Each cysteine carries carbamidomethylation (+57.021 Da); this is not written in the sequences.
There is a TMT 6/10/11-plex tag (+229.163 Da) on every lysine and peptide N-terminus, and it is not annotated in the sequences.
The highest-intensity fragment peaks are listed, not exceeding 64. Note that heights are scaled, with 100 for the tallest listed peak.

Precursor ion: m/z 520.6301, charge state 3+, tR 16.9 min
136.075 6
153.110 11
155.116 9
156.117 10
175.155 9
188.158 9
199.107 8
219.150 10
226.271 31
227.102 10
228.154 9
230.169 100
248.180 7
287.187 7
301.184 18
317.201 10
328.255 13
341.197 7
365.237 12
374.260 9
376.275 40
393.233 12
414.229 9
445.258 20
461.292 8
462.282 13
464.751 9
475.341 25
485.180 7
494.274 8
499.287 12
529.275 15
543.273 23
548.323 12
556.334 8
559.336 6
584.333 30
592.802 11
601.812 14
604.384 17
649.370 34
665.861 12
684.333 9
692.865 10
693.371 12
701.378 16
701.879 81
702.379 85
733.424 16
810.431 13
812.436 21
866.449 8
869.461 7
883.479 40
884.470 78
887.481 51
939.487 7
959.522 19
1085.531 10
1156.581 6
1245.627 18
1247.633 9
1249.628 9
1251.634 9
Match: SQRPEEEVK (prob. 99%)
Chemical formula: C61[13C]8H116N16[15N]2O22
Share of listed intensity explained: 31%
From protein: TATA element modulatory factor (TMF1, P82094)
Peak assignments:
136.075 6 ?
153.110 11 ?
155.116 9 ?
156.117 10 ?
175.155 9 ?
188.158 9 ?
199.107 8 ?
219.150 10 ?
226.271 31 ?
227.102 10 ?
228.154 9 ?
230.169 100 whole tag
248.180 7 ?
287.187 7 ?
301.184 18 b3²⁺
317.201 10 b1
328.255 13 ?
341.197 7 b4-NH3²⁺
365.237 12 ?
374.260 9 ?
376.275 40 y1
393.233 12 ?
414.229 9 b5²⁺
445.258 20 b2
461.292 8 ?
462.282 13 ?
464.751 9 ?
475.341 25 y2
485.180 7 ?
494.274 8 ?
499.287 12 ?
529.275 15 ?
543.273 23 b7²⁺
548.323 12 ?
556.334 8 ?
559.336 6 ?
584.333 30 b3-NH3
592.802 11 b8²⁺
601.812 14 ?
604.384 17 y3
649.370 34 ?
665.861 12 ?
684.333 9 ?
692.865 10 ?
693.371 12 ?
701.378 16 ?
701.879 81 ?
702.379 85 ?
733.424 16 y4
810.431 13 b5-NH3
812.436 21 ?
866.449 8 ?
869.461 7 ?
883.479 40 ?
884.470 78 ?
887.481 51 ?
939.487 7 ?
959.522 19 y6
1085.531 10 b7
1156.581 6 ?
1245.627 18 ?
1247.633 9 ?
1249.628 9 ?
1251.634 9 ?

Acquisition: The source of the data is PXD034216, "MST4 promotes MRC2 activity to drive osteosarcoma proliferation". The origin of the sample is Homo sapiens. Digestion: trypsin. Instrument: Orbitrap Fusion (fragmentation by HCD).